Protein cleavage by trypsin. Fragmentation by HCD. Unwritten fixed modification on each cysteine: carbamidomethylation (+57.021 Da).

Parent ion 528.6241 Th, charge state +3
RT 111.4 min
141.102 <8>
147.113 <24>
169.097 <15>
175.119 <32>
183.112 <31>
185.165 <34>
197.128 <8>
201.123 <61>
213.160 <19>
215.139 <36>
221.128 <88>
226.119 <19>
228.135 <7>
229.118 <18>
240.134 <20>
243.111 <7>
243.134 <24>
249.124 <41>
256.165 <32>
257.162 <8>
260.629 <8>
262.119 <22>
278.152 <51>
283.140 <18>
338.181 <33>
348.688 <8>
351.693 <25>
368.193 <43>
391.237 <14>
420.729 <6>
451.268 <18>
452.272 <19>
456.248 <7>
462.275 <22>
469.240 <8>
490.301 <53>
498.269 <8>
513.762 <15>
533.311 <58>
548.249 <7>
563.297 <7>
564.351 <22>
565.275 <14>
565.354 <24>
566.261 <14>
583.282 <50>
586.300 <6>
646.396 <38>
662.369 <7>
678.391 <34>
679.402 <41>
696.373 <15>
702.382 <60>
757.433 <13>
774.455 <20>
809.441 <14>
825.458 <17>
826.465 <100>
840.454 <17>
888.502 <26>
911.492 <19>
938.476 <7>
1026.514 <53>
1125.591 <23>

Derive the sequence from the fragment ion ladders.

With m/z 528.6241 and charge 3+, the precursor has a neutral mass of 1582.850 Da.

y ladder, starting at 19.018 for water plus a proton, read from the C-terminus:
y1 147.113: +128.095 = K
y2 278.152: +131.039 = M
y3 391.237: +113.085 = L/I
y4 462.275: +71.038 = A
y5 533.311: +71.036 = A
y6 646.396: +113.085 = L/I
y7 774.455: +128.059 = Q
y8 888.502: +114.047 = N
Last y ion to MH+: 695.36 = a stretch of undetermined residues

The b series is read from the N-terminus and starts from a proton (1.007):
b2 169.097: +168.090 = possibly A + P
b3 240.134: +71.037 = A
b4 368.193: +128.059 = Q
b5 469.240: +101.047 = T
b6 583.282: +114.042 = N
b7 696.373: +113.091 = L/I
b9 938.476: +242.103 = possibly N + Q

Putting the steps together: [gap 168.090]AQTNLNQLAALMK. This is not a full sequence. Each L may be isoleucine.

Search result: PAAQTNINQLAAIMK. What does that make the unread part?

The gap of 168.090 is PA, calculated 168.090.
Total: 1582.850 Da calculated, 1582.850 Da from the precursor.

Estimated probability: 99%
Ion assignments:
mz,ion
147.113,y1 +K
278.152,y2 +M
391.237,y3 +I
462.275,y4 +A
533.311,y5 +A
646.396,y6 +L
774.455,y7 +Q
888.502,y8 +N
169.097,b2 +PA
240.134,b3 +A
368.193,b4 +Q
469.240,b5 +T
583.282,b6 +N
696.373,b7 +I
938.476,b9 +NQ
757.433,y7-17
565.275,b6-18
566.261,b6-17
141.102,a2
256.165,internal-LAA